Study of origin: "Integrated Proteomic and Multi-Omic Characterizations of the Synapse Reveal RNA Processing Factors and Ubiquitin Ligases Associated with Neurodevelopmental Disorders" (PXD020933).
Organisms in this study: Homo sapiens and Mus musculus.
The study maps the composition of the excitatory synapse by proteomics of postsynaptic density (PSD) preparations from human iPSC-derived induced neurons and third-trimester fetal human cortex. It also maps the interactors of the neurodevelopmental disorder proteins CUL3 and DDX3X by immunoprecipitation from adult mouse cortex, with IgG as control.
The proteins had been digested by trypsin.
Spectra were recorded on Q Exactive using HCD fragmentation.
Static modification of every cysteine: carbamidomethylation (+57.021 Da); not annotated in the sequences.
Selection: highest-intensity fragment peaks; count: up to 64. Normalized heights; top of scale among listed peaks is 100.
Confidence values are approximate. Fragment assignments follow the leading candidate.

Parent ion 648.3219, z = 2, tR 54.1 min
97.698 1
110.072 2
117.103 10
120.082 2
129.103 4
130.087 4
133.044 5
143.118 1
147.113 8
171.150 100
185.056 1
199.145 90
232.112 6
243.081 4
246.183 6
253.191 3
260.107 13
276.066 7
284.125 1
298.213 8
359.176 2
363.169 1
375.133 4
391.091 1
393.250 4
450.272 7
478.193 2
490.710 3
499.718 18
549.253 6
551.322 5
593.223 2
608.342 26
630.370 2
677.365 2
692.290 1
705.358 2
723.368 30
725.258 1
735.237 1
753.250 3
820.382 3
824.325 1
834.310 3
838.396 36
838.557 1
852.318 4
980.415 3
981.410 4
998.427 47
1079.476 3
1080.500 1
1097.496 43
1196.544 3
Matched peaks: {"y1": 147.113, "y2": 246.183, "y3": 393.250, "y4": 450.272, "y5": 551.322, "y6": 608.342, "y7": 723.368, "y8": 838.396, "y9": 998.427, "y9(2+)": 499.718, "y10": 1097.496, "y10(2+)": 549.253, "b2": 199.145, "b3": 298.213, "y1-H2O": 129.103, "y1-NH3": 130.087, "y7-H2O": 705.358, "y8-H2O": 820.382, "y9-H2O": 980.415, "y9-NH3": 981.410, "y9-H2O(2+)": 490.710, "y10-H2O": 1079.476, "a2": 171.150, "int(VC-CO)": 232.112, "int(VC)": 260.107, "int(CD)": 276.066, "int(VVC)": 359.176, "int(GTGF)": 363.169, "int(VCD)": 375.133, "int(CDN(+0.98))": 391.091, "immonium F": 120.082, "immonium C(cam)": 133.044}
Peptide: VVVCDN(+0.98)GTGFVK [confident, 99%]
Molecular formula: C56H90N14O19S | Calculated mass: 1294.6227 Da | Cleavages seen: 10 of 11 | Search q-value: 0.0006 | Observed mass: 1294.629 Da | Stretches of unproven order: none